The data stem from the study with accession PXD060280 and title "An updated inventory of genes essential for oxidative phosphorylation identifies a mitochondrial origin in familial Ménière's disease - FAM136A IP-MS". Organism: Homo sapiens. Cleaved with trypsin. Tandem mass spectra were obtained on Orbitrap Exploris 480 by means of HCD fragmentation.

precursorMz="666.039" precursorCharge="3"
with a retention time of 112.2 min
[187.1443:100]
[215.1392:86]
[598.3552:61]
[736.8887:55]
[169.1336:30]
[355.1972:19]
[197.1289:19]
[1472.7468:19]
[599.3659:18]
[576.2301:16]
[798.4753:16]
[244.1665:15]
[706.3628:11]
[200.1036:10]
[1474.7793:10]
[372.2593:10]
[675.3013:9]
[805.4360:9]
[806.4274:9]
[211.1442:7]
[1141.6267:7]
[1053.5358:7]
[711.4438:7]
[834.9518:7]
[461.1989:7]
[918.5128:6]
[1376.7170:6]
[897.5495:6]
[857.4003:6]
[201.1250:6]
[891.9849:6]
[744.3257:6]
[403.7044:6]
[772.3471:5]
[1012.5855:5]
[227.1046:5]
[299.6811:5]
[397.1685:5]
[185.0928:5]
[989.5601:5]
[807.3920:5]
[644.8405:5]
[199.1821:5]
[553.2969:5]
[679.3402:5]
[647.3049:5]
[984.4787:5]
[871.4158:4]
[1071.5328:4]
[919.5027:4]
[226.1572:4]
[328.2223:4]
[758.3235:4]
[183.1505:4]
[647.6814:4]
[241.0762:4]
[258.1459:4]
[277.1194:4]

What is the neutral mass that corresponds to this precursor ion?
Subtract 1.00728 from the m/z and multiply the result by 3: 1995.095 Da.

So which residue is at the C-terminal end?
Lysine (K).

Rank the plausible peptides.
TLLPVPSFEDVSIPEKPK, 99%

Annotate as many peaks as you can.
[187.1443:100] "a2"
[215.1392:86] "b2"
[598.3552:61] "y5"
[736.8887:55] "y13^2"
[169.1336:30] "?"
[355.1972:19] "int(PEK)"
[197.1289:19] "b2-H2O"
[1472.7468:19] "y13"
[599.3659:18] "?"
[576.2301:16] "int(PSFED)"
[798.4753:16] "y7"
[244.1665:15] "y2"
[706.3628:11] "?"
[200.1036:10] "?"
[1474.7793:10] "?"
[372.2593:10] "y3"
[675.3013:9] "int(PSFEDV)"
[805.4360:9] "?"
[806.4274:9] "?"
[211.1442:7] "int(LP)"
[1141.6267:7] "y10"
[1053.5358:7] "?"
[711.4438:7] "y6"
[834.9518:7] "y15^2"
[461.1989:7] "?"
[918.5128:6] "?"
[1376.7170:6] "?"
[897.5495:6] "y8"
[857.4003:6] "?"
[201.1250:6] "int(SI)"
[891.9849:6] "?"
[744.3257:6] "?"
[403.7044:6] "?"
[772.3471:5] "?"
[1012.5855:5] "y9"
[227.1046:5] "int(PE)"
[299.6811:5] "y5^2"
[397.1685:5] "?"
[185.0928:5] "int(PS)"
[989.5601:5] "?"
[807.3920:5] "?"
[644.8405:5] "y11^2"
[199.1821:5] "?"
[553.2969:5] "?"
[679.3402:5] "y12-H2O^2"
[647.3049:5] "?"
[984.4787:5] "?"
[871.4158:4] "?"
[1071.5328:4] "?"
[919.5027:4] "?"
[226.1572:4] "y2-H2O"
[328.2223:4] "b3"
[758.3235:4] "?"
[183.1505:4] "int(LP-CO)"
[647.6814:4] "?"
[241.0762:4] "?"
[258.1459:4] "int(EK)"
[277.1194:4] "int(FE)"

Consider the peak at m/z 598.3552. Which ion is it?
The m/z 598.3552 peak is y5, meaning the last 5 residues (PEKPK), charge 1+.

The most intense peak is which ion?
Assignment for m/z 187.1443: a2, i.e. the first 2 residues (TL), charge 1+, minus CO.

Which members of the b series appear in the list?
b2 and b3.

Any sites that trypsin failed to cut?
It has none.